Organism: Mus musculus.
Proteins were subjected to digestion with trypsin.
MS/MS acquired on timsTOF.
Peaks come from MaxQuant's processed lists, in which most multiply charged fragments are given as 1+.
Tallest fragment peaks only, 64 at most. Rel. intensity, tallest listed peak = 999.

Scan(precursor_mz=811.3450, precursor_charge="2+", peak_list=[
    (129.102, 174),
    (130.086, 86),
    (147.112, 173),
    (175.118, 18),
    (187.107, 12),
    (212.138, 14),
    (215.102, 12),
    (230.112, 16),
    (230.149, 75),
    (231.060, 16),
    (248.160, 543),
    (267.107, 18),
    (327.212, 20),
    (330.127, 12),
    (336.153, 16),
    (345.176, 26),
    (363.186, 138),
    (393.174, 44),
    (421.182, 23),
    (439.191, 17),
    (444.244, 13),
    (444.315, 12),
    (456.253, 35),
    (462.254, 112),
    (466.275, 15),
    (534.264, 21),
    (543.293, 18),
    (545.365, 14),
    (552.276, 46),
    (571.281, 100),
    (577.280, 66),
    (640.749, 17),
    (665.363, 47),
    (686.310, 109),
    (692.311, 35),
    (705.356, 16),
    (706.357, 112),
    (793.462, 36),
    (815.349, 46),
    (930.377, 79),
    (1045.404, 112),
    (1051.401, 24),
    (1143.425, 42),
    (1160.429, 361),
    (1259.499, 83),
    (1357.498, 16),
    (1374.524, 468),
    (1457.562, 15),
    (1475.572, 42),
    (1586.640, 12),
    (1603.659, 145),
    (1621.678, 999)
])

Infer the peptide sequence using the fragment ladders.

Precursor at m/z 811.3450 and 2+, hence neutral mass 1620.675 Da.

The y series goes from the C-terminus, and its starting value is water plus a proton (19.018):
y1 147.112: +128.094 = K
y2 248.160: +101.048 = T
y3 363.186: +115.026 = D
y4 462.254: +99.068 = V
y5 577.280: +115.026 = D
y6 692.311: +115.031 = D
y 1051.401: +359.090 = a gap of unknown composition
Interval from the last y ion to the full peptide (MH+): 570.28 = a gap of unknown composition

b ions in order from the N-terminus, measured from a proton (1.007):
b 327.212: +326.205 = a gap of unknown composition
b 456.253: +129.041 = E
b 571.281: +115.028 = D
b 686.310: +115.029 = D
b 815.349: +129.039 = E
b 930.377: +115.028 = D
b 1045.404: +115.027 = D
b 1160.429: +115.025 = D
b 1259.499: +99.070 = V
b 1374.524: +115.025 = D
b 1475.572: +101.048 = T
End of the b ladder to MH+ - H2O: 128.10 = K

Combined: [326.205]EDDEDDDVDTK. These steps give only the mass of each gap.

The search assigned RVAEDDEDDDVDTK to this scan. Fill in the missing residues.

RVA accounts for the 326.205 gap (calc. 326.207).
Calculated mass 1620.675 Da; observed 1620.675 Da.

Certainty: near certain
Assignments:
m/z 129.102: y(1)-H2O
m/z 130.086: y(1)-NH3
m/z 147.112: y(1)
m/z 187.107: DV-CO internal
m/z 215.102: DV internal
m/z 230.149: y(2)-H2O
m/z 231.060: DD internal
m/z 248.160: y(2)
m/z 327.212: b(3)
m/z 330.127: DDV internal
m/z 345.176: y(3)-H2O
m/z 363.186: y(3)
m/z 444.244: y(4)-H2O
m/z 456.253: b(4)
m/z 462.254: y(4)
m/z 571.281: b(5)
m/z 577.280: y(5)
m/z 686.310: b(6)
m/z 692.311: y(6)
m/z 815.349: b(7)
m/z 930.377: b(8)
m/z 1045.404: b(9)
m/z 1051.401: y(9)
m/z 1160.429: b(10)
m/z 1259.499: b(11)
m/z 1357.498: b(12)-NH3
m/z 1374.524: b(12)
m/z 1457.562: b(13)-H2O
m/z 1475.572: b(13)
m/z 1621.678: parent